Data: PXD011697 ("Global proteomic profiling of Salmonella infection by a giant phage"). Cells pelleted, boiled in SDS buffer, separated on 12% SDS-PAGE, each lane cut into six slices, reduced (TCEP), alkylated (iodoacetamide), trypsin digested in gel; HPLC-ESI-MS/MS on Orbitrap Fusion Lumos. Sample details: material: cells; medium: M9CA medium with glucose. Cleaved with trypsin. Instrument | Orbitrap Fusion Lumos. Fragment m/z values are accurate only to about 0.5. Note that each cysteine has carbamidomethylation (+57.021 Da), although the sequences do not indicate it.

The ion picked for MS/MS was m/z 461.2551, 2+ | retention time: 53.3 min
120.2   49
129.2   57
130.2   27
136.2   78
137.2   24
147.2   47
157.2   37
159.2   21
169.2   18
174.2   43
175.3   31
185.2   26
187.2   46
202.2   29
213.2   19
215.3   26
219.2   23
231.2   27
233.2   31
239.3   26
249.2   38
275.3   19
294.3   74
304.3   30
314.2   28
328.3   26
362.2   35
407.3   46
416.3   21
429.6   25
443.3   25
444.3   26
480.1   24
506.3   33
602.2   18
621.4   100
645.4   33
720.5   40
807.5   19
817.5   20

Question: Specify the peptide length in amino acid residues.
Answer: The peptide is 8 residues long.

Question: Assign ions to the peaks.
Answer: {"y1": 147.2, "y2": 294.3, "y3": 407.3, "y4": 506.3, "y5": 621.4, "y6": 720.5, "y7": 807.5, "b2": 202.2, "b4": 416.3, "y1-H2O": 129.2, "b2-NH3": 185.2, "a2": 174.2, "immonium F": 120.2}

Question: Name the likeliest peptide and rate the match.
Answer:
1. NSVDVLFK | 0.99

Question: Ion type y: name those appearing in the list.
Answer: y1, y2, y3, y4, y5, y6 and y7.

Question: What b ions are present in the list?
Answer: b2 and b4.

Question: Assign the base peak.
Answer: The signal at m/z 621.4 corresponds to y5, namely the last 5 residues (DVLFK), charge 1+.